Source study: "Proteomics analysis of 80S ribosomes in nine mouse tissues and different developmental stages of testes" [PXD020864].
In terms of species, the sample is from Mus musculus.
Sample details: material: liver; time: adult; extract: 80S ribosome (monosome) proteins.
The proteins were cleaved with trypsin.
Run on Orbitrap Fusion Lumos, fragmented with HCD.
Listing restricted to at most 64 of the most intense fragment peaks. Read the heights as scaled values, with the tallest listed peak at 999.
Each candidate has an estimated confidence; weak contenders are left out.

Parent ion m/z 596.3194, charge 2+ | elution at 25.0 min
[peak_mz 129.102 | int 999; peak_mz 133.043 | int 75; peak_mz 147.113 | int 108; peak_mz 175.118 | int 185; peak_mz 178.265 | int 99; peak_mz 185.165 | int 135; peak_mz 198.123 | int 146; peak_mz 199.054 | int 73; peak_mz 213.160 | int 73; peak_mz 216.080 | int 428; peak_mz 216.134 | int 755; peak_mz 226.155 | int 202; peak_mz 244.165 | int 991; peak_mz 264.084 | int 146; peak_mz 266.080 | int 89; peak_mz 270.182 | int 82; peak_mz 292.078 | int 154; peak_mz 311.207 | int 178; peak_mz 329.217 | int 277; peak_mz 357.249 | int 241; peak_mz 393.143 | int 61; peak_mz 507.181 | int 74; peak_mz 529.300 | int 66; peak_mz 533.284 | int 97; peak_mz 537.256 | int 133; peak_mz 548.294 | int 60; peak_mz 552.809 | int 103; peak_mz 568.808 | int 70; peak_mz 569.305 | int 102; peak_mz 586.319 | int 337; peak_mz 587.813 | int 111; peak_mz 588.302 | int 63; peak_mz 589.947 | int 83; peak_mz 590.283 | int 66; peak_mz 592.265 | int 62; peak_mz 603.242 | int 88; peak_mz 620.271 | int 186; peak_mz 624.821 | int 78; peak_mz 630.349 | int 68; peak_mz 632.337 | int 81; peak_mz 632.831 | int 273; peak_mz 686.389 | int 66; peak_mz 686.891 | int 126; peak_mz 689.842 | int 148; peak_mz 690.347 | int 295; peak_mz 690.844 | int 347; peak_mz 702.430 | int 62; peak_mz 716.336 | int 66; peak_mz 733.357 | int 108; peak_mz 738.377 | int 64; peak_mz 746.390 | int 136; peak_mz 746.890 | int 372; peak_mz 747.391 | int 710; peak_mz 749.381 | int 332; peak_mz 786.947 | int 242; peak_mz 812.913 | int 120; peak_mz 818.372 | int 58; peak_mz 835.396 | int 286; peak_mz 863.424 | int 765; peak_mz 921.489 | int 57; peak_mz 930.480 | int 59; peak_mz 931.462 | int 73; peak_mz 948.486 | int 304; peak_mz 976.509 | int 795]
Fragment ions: {"y1": 147.113, "y2": 244.165, "y3": 357.249, "y5": 529.300, "y6": 586.319, "y7": 749.381, "y8": 863.424, "y9": 976.509, "y10++": 552.809, "b2": 216.134, "b3": 329.217, "b8": 835.396, "b9": 948.486, "y1-H2O": 129.102, "y2-H2O": 226.155, "b2-H2O": 198.123, "b3-H2O": 311.207, "b8-NH3": 818.372, "p-NH3++": 587.813, "internal YGGD": 393.143}
Peptide: SKINYGGDIPK (very strong, 99%)
Modifications: none | Formula: C53H86N14O17 | Theoretical neutral mass: 1190.6295 Da | Precursor error: -4.4 ppm | Backbone bonds with an ion: 9 of 10 | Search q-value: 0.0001 | Protein's organism: Mus musculus | Precursor neutral mass: 1190.624 Da